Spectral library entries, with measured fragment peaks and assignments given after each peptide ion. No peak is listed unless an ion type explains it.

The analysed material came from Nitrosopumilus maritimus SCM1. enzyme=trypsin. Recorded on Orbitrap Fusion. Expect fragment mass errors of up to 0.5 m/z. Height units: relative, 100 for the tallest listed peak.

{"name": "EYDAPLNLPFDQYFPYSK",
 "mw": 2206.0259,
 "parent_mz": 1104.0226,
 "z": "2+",
 "peak_list": [[1291.66, 100, "y10"], [1292.62, 81, "y10+i"], [494.30, 63, "y4"], [390.18, 23, "b3-H2O"], [1404.70, 19, "y11"], [1728.92, 19, "y14"], [641.43, 17, "y5"], [899.45, 17, "b8-NH3"], [916.48, 14, "b8"], [865.05, 14, "y14^2"], [408.14, 13, "b3"], [1047.47, 12, "y8"], [234.20, 12, "y2"], [495.33, 12, "y4+i"], [1405.72, 12, "y11+i"], [1729.87, 11, "y14+i"], [1518.78, 10, "y12"], [898.47, 10, "b8-H2O"], [397.20, 9, "y3"], [275.17, 9, "b2-H2O"], [932.49, 9, "y7"], [642.31, 9, "y5+i"], [391.17, 9, "b3-H2O+i"], [671.33, 8, "b6-H2O"], [1048.64, 8, "y8+i"], [479.24, 8, "b4"], [1519.70, 7, "y12+i"], [265.11, 7, "a2"], [786.32, 7, "b7-NH3"], [147.12, 6, "y1"], [624.33, 6, "y5-NH3"]]}
Confidence in the match: 0.99

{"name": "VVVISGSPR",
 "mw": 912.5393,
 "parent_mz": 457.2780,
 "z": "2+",
 "peak_list": [[715.46, 100, "y7"], [503.36, 93, "y5"], [199.24, 86, "b2"], [171.25, 86, "a2"], [616.42, 74, "y6"], [716.46, 48, "y7+i"], [416.33, 31, "y4"], [504.33, 23, "y5+i"], [298.33, 22, "b3"], [255.23, 16, "y2-NH3"], [175.20, 11, "y1"], [157.19, 9, "y1-H2O"], [272.27, 7, "y2"], [814.55, 7, "y8"], [417.36, 6, "y4+i"]]}
Confidence in the match: 0.99

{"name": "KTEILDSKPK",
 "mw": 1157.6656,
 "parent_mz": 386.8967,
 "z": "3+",
 "peak_list": [[129.16, 100, "y1-H2O"], [244.20, 43, "y2"], [574.44, 27, "y5"], [472.35, 24, "b4"], [147.16, 22, "y1"], [459.32, 21, "y4"], [230.21, 18, "b2"], [226.22, 16, "y2-H2O"], [465.30, 13, "y8^2"], [359.22, 11, "b3"], [454.33, 10, "b4-H2O"], [687.48, 10, "y6"], [575.38, 10, "y5+i"], [344.22, 9, "y6^2"], [444.34, 9, "a4"], [700.33, 7, "b6"], [473.28, 6, "b4+i"], [213.12, 6, "b2-NH3"]]}
Confidence in the match: 0.99

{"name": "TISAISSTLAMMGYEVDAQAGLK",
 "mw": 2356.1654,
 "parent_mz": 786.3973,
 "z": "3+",
 "peak_list": [[801.57, 100, "y8"], [187.15, 92, "a2"], [587.36, 87, "y6"], [215.09, 80, "b2"], [1150.55, 71, "y11"], [702.37, 59, "y7"], [1093.60, 40, "y10"], [355.23, 39, "b4-H2O"], [516.37, 35, "y5"], [802.52, 35, "y8+i"], [930.54, 34, "y9"], [604.28, 34, "b12^2"], [388.26, 33, "y4"], [927.57, 30, "b10-H2O or y18-H2O^2"], [913.48, 29, "y9-NH3"], [1281.62, 27, "y12"], [1151.57, 27, "y11+i"], [1076.58, 26, "b11"], [945.63, 25, "b10"], [274.21, 24, "a3"], [976.37, 23, "b19-H2O^2"], [931.50, 22, "y9+i"], [743.43, 22, "b8-H2O"]]}
Confidence in the match: 0.99

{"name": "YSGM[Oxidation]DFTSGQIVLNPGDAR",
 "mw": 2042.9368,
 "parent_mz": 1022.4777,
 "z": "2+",
 "peak_list": [[515.37, 100, "y5"], [246.12, 59, "y2"], [742.45, 52, "y7"], [1139.65, 46, "y11"], [629.37, 46, "y6"], [841.48, 45, "y8"], [1226.76, 41, "y12"], [1327.70, 36, "y13"], [516.35, 28, "y5+i"], [954.64, 24, "y9"], [842.48, 24, "y8+i"], [1328.75, 24, "y13+i"], [630.40, 21, "y6+i"], [1140.70, 20, "y11+i"], [743.44, 20, "y7+i"], [955.59, 16, "y9+i"], [1082.65, 16, "y10"], [455.28, 14, "b4"], [1083.62, 12, "y10+i"], [570.25, 11, "b5"], [1474.79, 11, "y14"], [717.34, 11, "b6"], [1475.77, 10, "y14+i"], [1589.86, 9, "y15"], [1208.65, 8, "y12-H2O"]]}
Confidence in the match: 0.99